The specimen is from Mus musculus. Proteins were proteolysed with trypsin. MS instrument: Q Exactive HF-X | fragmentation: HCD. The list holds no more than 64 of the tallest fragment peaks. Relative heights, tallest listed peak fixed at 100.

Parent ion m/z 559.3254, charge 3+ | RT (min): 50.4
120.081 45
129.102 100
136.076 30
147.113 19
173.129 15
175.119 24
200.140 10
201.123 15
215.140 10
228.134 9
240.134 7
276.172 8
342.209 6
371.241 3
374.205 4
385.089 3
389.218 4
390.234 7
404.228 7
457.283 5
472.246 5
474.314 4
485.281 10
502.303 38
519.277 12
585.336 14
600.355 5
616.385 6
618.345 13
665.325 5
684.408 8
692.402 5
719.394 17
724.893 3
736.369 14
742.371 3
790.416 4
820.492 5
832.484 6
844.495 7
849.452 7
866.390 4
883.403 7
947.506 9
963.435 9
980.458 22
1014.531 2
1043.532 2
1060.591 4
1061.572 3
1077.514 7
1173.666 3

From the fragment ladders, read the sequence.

The precursor is at m/z 559.3254, its charge is 3+, and its neutral mass is 1674.954 Da.

For the y series, read from the C-terminus and start from water plus a proton (19.018):
y1 147.113: +128.095 = K
y3 390.234: +243.121 = a mass that would fit D + K, or R + S
y4 519.277: +129.043 = E
y5 618.345: +99.068 = V
y6 719.394: +101.049 = T
y7 832.484: +113.090 = L/I
y8 947.506: +115.022 = D
y9 1060.591: +113.085 = L/I
y10 1173.666: +113.075 = L/I
What is left from the last y ion to MH+: 502.30 = a gap, left open

Beginning at a proton (1.007), read the b ions from the N-terminus:
b2 276.172: +275.165 = a mass that would fit F + K
b3 404.228: +128.056 = Q
b5 616.385: +212.157 = a mass that would fit L/I + V
b7 844.495: +228.110 = a mass that would fit D + L/I, or E + V, or M + P

From b 404.228, y 1173.666 and the neutral mass: 99.07 = V

What the steps support is [gap 275.165]QVLLDLTVE[gap 243.121]K; they leave the rest open. L = Leu or Ile.

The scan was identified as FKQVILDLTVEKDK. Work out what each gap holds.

275.165: FK, 275.163 by calculation
243.121: KD, 243.122 by calculation
The peptide's calculated mass is 1674.956 Da.

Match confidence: very strong, 99%
Annotation: 120.08 (immonium F), 129.10 (y1-H2O+), 147.11 (y1+), 276.17 (b2+), 390.23 (y3+), 404.23 (b3+), 485.28 (b4-H2O+), 519.28 (y4+), 616.39 (b5+), 618.35 (y5+), 719.39 (y6+), 832.48 (y7+), 844.50 (b7+), 947.51 (y8+), 1060.59 (y9+), 1173.67 (y10+)